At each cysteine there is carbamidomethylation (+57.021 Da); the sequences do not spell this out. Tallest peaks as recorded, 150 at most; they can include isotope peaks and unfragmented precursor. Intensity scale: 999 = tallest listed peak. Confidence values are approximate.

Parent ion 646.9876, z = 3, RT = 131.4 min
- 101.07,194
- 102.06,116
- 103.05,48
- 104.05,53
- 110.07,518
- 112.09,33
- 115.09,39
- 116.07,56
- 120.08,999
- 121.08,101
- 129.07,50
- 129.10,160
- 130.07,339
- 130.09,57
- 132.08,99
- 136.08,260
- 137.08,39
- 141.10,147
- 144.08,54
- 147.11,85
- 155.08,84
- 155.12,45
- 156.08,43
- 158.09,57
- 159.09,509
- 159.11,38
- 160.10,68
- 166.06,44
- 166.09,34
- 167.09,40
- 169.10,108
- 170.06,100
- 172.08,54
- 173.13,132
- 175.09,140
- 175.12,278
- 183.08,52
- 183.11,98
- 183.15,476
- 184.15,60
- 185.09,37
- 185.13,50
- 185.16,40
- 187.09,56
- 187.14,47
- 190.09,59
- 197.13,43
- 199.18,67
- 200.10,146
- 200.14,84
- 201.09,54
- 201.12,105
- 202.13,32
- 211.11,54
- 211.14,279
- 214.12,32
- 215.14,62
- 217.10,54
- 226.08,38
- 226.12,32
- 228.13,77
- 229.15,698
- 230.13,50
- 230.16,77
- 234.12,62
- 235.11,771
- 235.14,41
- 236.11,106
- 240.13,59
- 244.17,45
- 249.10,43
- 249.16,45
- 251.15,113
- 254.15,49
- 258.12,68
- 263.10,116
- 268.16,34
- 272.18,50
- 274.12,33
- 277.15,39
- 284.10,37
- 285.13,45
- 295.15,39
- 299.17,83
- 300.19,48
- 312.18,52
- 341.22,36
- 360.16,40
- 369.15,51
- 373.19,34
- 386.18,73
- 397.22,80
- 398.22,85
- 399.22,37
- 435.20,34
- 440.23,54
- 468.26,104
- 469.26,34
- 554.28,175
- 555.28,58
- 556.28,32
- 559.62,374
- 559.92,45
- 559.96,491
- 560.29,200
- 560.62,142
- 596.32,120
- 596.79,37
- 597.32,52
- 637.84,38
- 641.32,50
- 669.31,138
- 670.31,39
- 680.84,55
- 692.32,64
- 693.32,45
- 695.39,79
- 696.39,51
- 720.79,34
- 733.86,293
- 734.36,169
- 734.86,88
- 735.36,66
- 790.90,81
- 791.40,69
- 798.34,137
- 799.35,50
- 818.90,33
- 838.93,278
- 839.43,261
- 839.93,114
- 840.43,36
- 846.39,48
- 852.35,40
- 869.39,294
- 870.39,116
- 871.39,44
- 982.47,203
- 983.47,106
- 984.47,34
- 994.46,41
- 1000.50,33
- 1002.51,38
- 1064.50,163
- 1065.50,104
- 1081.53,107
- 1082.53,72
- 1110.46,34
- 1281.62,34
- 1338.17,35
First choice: DFPLWAQVLAEDNQHR (99%)
Share of listed intensity explained: 63%
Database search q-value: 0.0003
From protein: Clathrin heavy chain (bma-chc-1, A0A0H5SLM6)
Position in protein: 954-969
Species: Brugia malayi
Order taken from the database: D1-F2, W5-Q7
Explained peaks: y1 (175.12), y2 (312.18), y3 (440.23), y4 (554.28), y5 (669.31), y6 (798.34), y7 (869.39), y7^2 (435.20), y8 (982.47), y9 (1081.53), y12^2 (733.86), y14^2 (838.93), y14^3 (559.62), b2 (263.10), b3 (360.16), y1-NH3 (158.09), y2-NH3 (295.15), y7-NH3 (852.35), y10-NH3^2 (596.79), a2 (235.11), AE-H2O internal (183.08), PL-CO internal (183.15), LA internal (185.13), AQ internal (200.10), QV-CO internal (200.14), AE internal (201.09), PL internal (211.14), QV internal (228.13), WA-CO internal (230.13), WA internal (258.12), AQV internal (299.17), QVL internal (341.22), WAQ internal (386.18), PLW internal (397.22), PLWA internal (468.26), PLWAQ internal (596.32), PLWAQV internal (695.39), Q immonium (101.07), E immonium (102.06), H immonium (110.07), R-NH3 immonium (112.09), F immonium (120.08), W immonium (159.09), F immonium isotope (121.08), W immonium isotope (160.10), PL-CO internal isotope (184.15), a2 isotope (236.11), PLWA internal isotope (469.26), y4 isotope (555.28), y4 2nd isotope (556.28), y14^3 isotope (559.96), y14^3 2nd isotope (560.29), y14^3 3rd isotope (560.62), PLWAQ internal isotope (597.32), y5 isotope (670.31), PLWAQV internal isotope (696.39), y12^2 isotope (734.36), y12^2 2nd isotope (734.86), y12^2 3rd isotope (735.36), y6 isotope (799.35), y14^2 isotope (839.43), y14^2 2nd isotope (839.93), y14^2 3rd isotope (840.43), y7 isotope (870.39), y7 2nd isotope (871.39), y8 isotope (983.47), y8 2nd isotope (984.47), y9 isotope (1082.53)

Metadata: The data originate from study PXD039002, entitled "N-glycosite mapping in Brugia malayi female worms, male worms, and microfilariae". The sample comes from Brugia malayi. Recorded for this sample: material: microfilariae; time: microfilariae; treatment: PNGase F deglycosylation in 18O water; extract: total tryptic peptides (no enrichment). For digestion, trypsin was used. Acquisition details: instrument Q Exactive, fragmentation HCD.